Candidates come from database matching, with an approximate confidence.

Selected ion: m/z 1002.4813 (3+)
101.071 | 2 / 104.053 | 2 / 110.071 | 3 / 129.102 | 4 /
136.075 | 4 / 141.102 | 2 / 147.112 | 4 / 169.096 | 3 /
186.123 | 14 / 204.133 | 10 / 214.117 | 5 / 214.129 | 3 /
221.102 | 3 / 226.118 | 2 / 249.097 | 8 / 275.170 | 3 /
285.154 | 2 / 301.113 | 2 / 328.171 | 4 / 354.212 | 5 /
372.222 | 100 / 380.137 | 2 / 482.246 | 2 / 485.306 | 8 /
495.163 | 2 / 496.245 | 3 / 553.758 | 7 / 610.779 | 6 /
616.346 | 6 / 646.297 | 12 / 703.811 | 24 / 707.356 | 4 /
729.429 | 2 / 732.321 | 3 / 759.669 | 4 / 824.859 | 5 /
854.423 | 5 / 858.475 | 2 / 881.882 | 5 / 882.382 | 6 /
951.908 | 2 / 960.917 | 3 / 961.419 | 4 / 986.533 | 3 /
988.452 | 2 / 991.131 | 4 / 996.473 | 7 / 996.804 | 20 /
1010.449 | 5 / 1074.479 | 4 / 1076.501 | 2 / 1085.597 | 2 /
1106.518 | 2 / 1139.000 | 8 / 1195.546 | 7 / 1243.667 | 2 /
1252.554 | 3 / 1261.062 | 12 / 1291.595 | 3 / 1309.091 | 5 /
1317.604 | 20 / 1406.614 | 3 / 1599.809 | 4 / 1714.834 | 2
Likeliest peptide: GRGGPPGQFHDNAN[+0.9840]GGQNGTVQEIMIPAGK
P(correct): 99%
Modified residues: deamidation on N14; Chemical formula: C126H197N41O43S; Precursor error: +0.4 ppm; Share of listed intensity explained: 91%; Backbone bonds with an ion: 22 of 29; From protein: Far upstream element-binding protein 2 (KHSRP, Q92945); Location: 215-244; Neutral mass: 3004.422 Da; Residues the ladder does not order: G1-R2, P5-Q8, G16-Q17, G19-T20
Interpreted peaks:
101.071 | 2 Q immonium / 104.053 | 2 M immonium / 110.071 | 3 H immonium / 129.102 | 4 y1-H2O /
136.075 | 4 ? / 141.102 | 2 int PA-CO / 147.112 | 4 y1 / 169.096 | 3 int PA /
186.123 | 14 y2-H2O / 204.133 | 10 y2 / 214.117 | 5 ? / 214.129 | 3 b2 /
221.102 | 3 ? / 226.118 | 2 int PAG / 249.097 | 8 ? / 275.170 | 3 y3 /
285.154 | 2 ? / 301.113 | 2 int DNA / 328.171 | 4 b4 / 354.212 | 5 y4-H2O /
372.222 | 100 y4 / 380.137 | 2 ? / 482.246 | 2 ? / 485.306 | 8 y5 /
495.163 | 2 ? / 496.245 | 3 b10++ / 553.758 | 7 b11++ / 610.779 | 6 b12++ /
616.346 | 6 y6 / 646.297 | 12 b13++ / 703.811 | 24 b14++ / 707.356 | 4 b8 /
729.429 | 2 y7 / 732.321 | 3 b15++ / 759.669 | 4 ? / 824.859 | 5 b17++ /
854.423 | 5 b9 / 858.475 | 2 y8 / 881.882 | 5 b18++ / 882.382 | 6 b18++ isotope /
951.908 | 2 b20-H2O++ / 960.917 | 3 b20++ / 961.419 | 4 b20++ isotope / 986.533 | 3 y9 /
988.452 | 2 ? / 991.131 | 4 ? / 996.473 | 7 p-H2O+++ / 996.804 | 20 p-NH3+++ /
1010.449 | 5 b21++ / 1074.479 | 4 b22++ / 1076.501 | 2 y21++ / 1085.597 | 2 y10 /
1106.518 | 2 b11 / 1139.000 | 8 b23++ / 1195.546 | 7 b24++ / 1243.667 | 2 y12 /
1252.554 | 3 b25-NH3++ / 1261.062 | 12 b25++ / 1291.595 | 3 b13 / 1309.091 | 5 b26-NH3++ /
1317.604 | 20 b26++ / 1406.614 | 3 b14 / 1599.809 | 4 y16 / 1714.834 | 2 y17

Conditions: The sample was prepared from Homo sapiens. Conditions of this sample: strain: K562; material: nuclei; treatment: UV crosslinking; dose: 0.4 J/cm2 UVC; extract: serial poly(A) RNA interactome capture; method: nanoLC-MS/MS Q Exactive Plus, data-dependent; fraction: strong anion exchange pH 11. The protease here was trypsin. Fragmentation = HCD.